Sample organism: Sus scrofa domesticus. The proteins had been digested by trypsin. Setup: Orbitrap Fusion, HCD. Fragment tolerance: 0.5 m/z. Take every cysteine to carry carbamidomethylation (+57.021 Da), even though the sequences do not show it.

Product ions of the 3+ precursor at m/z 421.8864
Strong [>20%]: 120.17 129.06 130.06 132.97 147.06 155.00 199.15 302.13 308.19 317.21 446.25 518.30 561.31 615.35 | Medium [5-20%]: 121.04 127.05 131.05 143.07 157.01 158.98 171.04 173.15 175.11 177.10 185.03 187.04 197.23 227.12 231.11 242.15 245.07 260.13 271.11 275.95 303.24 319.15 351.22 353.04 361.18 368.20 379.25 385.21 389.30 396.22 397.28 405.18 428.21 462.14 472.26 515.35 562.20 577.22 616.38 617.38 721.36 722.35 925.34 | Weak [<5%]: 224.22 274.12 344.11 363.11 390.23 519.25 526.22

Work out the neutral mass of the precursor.
1262.637 Da, found by subtracting 1.00728 from the m/z and multiplying the difference by 3.

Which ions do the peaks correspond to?
147.06 y_1
260.13 y_2
317.21 y_3
446.25 y_4
561.31 y_5
721.36 y_6
361.18 y_6^2
925.34 y_8
242.15 b_2
396.22 b_4
129.06 y_1-H2O
428.21 y_4-H2O
224.22 b_2-H2O
379.25 b_4-NH3
120.17 imm(F)
397.28 b_4 isotope
562.20 y_5 isotope
722.35 y_6 isotope

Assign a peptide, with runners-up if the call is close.
KIPGFCDEGLK, 99%